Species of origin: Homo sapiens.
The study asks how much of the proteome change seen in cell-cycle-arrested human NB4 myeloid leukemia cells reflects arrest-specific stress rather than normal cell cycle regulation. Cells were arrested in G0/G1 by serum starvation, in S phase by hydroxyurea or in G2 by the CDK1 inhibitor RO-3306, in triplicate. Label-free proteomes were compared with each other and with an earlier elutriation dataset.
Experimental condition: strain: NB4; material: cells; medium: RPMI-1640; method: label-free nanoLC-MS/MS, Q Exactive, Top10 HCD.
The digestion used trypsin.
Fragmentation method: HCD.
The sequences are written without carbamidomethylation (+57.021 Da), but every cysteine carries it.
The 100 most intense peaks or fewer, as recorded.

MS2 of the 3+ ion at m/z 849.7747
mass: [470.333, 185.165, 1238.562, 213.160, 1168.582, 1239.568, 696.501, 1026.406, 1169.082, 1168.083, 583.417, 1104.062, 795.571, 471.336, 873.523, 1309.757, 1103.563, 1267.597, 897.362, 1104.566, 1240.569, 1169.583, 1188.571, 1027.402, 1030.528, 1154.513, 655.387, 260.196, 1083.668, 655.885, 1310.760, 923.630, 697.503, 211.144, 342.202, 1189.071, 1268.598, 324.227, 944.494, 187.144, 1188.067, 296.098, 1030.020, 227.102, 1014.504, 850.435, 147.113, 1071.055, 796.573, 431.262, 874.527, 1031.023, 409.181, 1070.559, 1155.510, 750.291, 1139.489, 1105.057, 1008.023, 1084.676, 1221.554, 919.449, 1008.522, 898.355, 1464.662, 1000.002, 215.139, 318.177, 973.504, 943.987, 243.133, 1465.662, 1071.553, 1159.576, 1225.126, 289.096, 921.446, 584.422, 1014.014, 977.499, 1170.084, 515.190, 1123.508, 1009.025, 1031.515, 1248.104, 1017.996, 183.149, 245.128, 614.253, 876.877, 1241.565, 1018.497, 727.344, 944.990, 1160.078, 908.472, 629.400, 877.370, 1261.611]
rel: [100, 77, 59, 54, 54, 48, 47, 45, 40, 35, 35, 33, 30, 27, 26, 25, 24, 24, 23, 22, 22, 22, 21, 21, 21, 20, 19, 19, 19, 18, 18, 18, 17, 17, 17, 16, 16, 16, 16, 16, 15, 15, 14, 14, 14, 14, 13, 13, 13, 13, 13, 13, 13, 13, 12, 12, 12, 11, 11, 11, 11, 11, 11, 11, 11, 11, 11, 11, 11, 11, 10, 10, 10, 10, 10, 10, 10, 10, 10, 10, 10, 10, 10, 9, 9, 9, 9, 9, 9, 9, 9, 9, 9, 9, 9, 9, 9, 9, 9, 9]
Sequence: VLEFNCRFGDPECQVILPLLK
Probability: 99%
Monoisotopic mass: 2546.3025 Da; Precursor error: -0.1 ppm; Share of listed intensity explained: 64%; Cleavages seen: 14 of 20; Protein match: Trifunctional purine biosynthetic protein adenosine-3 (GART, P22102); Residues: 286-306; Protein's organism: Homo sapiens; Observed mass: 2546.302 Da; Stretches of unproven order: V1-L2, N5-R7, F8-D10, P11-E12
Explained peaks:
147.113: y1
183.149: int LP-CO
185.165: a2
187.144: y3^2
211.144: int LP
213.160: b2
215.139: int LE-CO
227.102: int PE
243.133: int LE
260.196: y2
289.096: int CQ
324.227: int ILP
342.202: b3
470.333: y4
471.336: y4 13C
515.190: int PECQ
583.417: y5
584.422: y5 13C
655.387: y11^2
655.885: y11^2 13C
696.501: y6
697.503: y6 13C
727.344: int PECQVI
795.571: y7
796.573: y7 13C
876.877: b14^2
919.449: b7
923.630: y8
1030.020: y17^2
1030.528: y17^2 13C
1031.023: y17^2 13C2
1083.668: y9
1084.676: y9 13C
1103.563: y18^2
1104.062: y18^2 13C
1104.566: y18^2 13C2
1159.576: y19-NH3^2
1160.078: y19-NH3^2 13C
1168.083: y19^2
1168.582: y19^2 13C
1169.082: y19^2 13C2
1169.583: y19^2 13C3
1238.562: b10
1239.568: b10 13C
1240.569: b10 13C2
1241.565: b10 13C3
1309.757: y11
1310.760: y11 13C
1464.662: b12
1465.662: b12 13C